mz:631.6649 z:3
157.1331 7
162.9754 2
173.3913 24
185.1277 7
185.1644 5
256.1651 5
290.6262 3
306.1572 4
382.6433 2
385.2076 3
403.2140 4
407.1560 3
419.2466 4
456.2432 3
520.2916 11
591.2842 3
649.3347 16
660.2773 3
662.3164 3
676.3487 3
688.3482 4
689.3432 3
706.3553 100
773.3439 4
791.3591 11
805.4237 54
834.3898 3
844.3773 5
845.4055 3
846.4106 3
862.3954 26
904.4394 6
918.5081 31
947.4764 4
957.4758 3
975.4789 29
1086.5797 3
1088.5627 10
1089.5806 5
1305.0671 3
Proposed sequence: ALAEAGYDAILVGETLMR
Certainty: 99%
Mods: none
Calculated mass: 1891.9713 Da
Precursor error: +0.8 ppm
Bonds covered: 13 of 17
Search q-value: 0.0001
From protein: indole-3-glycerol-phosphate synthase (trpC, A0A0D8FS28)
Position in protein: 198-215
Taxon: Ferrimicrobium acidiphilum
Matched peaks: [(706.3553, "y6"), (805.4237, "y7"), (918.5081, "y8"), (975.4789, "b10"), (862.3954, "b9"), (649.3347, "y5"), (791.3591, "b8"), (520.2916, "y4"), (1088.5627, "b11"), (185.1277, "b2"), (157.1331, "a2"), (844.3773, "b9-H2O"), (256.1651, "b3"), (688.3482, "y6-H2O"), (403.2140, "y7++"), (306.1572, "y2"), (419.2466, "y3"), (773.3439, "b8-H2O"), (846.4106, "y16-NH3++"), (456.2432, "b5"), (957.4758, "b10-H2O"), (385.2076, "b4"), (407.1560, "internal-AGYD")]

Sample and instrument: The sample comes from Ferrimicrobium acidiphilum DSM 19497. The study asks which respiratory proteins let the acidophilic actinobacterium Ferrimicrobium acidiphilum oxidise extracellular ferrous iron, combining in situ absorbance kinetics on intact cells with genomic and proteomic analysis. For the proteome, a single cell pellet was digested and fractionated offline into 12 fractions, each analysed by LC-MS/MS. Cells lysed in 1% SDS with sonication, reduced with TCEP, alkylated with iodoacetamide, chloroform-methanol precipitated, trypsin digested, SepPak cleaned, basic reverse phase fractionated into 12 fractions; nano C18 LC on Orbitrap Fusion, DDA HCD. Sample conditions: run type: fraction series; strain: DSM 19497; material: cells; fraction: basic reverse phase fraction 11. The digesting enzyme was trypsin. These are HCD spectra acquired on Orbitrap Fusion.